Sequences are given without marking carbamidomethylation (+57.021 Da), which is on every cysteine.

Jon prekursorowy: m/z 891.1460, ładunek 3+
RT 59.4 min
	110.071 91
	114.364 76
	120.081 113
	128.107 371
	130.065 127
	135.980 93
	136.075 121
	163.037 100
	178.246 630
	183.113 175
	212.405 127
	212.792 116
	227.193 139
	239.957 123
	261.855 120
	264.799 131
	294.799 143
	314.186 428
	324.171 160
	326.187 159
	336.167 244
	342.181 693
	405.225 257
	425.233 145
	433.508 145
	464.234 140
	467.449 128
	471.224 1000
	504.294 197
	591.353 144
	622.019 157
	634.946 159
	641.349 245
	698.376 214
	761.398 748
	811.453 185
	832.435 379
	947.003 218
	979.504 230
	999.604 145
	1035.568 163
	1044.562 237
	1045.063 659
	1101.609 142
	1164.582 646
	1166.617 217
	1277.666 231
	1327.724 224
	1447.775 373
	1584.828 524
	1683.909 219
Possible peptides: {"(ac)-IWEIPVHAVHGLLGQFAPSLGMTR": 0.80, "something unlisted": 0.20}
Observed mass: 2670.416 Da
Ions assigned: 110.071 Imm-H | 120.081 Imm-F | 128.107 a1 | 314.186 a2 | 324.171 b2-H2O | 342.181 b2 | 405.225 PVHA internal | 464.234 y4 | 471.224 b3 | 504.294 PVHAV internal | 641.349 PVHAVH internal | 761.398 y7 | 832.435 y8 | 979.504 y9 | 1044.562 y20++ | 1164.582 y11 | 1277.666 y12 | 1447.775 y14 | 1584.828 y15 | 1683.909 y16

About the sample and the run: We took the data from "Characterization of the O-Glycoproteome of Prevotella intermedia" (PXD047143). The biological source of the sample is Prevotella intermedia ATCC 25611 = DSM 20706. Conditions of this sample: strain: ATCC 25611. Cleavage enzyme: trypsin. Instrument | Orbitrap Fusion Lumos.